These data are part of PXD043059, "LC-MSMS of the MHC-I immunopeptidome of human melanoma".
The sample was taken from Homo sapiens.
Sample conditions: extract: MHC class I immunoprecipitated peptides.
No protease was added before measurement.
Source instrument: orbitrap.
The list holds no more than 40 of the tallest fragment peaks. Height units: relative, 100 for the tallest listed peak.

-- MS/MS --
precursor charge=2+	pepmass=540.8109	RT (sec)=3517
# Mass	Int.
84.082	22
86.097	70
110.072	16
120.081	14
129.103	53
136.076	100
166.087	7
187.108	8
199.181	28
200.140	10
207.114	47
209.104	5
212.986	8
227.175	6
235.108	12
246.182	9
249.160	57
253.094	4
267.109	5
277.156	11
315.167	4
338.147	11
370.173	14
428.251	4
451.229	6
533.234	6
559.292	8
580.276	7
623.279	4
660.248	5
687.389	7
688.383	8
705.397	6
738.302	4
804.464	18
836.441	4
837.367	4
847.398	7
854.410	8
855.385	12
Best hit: YIAKDLMKV
Match probability: 65%
Neutral mass: 1079.607 Da
Fragment annotation: {"y2": 246.182, "y7": 804.464, "b2": 277.156, "a2": 249.160, "internal AK": 200.140, "internal AKD": 315.167, "internal IAKD": 428.251, "Imm-K-17": 84.082, "Imm-L/I": 86.097, "Imm-Y": 136.076}